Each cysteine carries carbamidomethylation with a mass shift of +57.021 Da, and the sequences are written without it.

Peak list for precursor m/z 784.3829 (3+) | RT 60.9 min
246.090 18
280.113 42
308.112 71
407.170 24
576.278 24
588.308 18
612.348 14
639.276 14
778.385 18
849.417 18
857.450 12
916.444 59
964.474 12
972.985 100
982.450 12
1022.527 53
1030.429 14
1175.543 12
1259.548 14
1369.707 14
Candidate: CFVLSQDLAIRDELDGGEWK
Certainty: about even
Observed mass: 2350.127 Da
Matched peaks: a2 280.11; b2 308.11; b3 407.17; y5 576.28; precursor-H2O^3 778.39; y16^2 916.44; y17-NH3^2 964.47; y17^2 972.99; y18^2 1022.53; y9-H2O 1030.43

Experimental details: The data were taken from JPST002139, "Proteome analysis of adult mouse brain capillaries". Sample from Mus musculus. Conditions of this sample: time: adult. Proteins were digested with trypsin. Instrument used: TripleTOF 5600.